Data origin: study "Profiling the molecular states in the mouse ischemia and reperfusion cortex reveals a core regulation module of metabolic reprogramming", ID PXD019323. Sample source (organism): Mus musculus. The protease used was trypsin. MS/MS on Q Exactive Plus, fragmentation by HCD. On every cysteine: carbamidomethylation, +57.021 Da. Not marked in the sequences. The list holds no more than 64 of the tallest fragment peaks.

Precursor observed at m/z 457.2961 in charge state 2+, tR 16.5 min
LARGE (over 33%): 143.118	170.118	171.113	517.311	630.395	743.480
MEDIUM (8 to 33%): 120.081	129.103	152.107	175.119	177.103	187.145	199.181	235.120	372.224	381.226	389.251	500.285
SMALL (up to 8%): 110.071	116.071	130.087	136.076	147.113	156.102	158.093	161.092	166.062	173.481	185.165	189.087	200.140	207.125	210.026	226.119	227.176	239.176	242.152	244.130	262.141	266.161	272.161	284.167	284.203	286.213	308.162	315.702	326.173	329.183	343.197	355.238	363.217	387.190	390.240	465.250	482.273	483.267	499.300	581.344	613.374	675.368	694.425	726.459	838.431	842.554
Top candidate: AVIIQK(hib)R
Est. probability: 90%
PTMs: hydroxyisobutyrylation on K6
Molecular formula: C41H76N12O11
Theoretical neutral mass: 912.5757 Da
Mass error: +2.2 ppm
Backbone bonds with an ion: 6 of 6
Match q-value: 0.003
From protein: Unconventional myosin-Va (Myo5a, Q99104)
Taxon: Mus musculus
Neutral mass: 912.578 Da
Peak labels:
y1	175.119
y2	389.251
y3	517.311
y4	630.395
y4++	315.702
y5	743.480
y6	842.554
b2	171.113
y1-NH3	158.093
y2-NH3	372.224
y3-H2O	499.300
y3-NH3	500.285
y4-NH3	613.374
y5-NH3	726.459
a2	143.118
int II-CO	199.181
int II	227.176
int IQ	242.152
int QK(hib)	343.197
int IIQ	355.238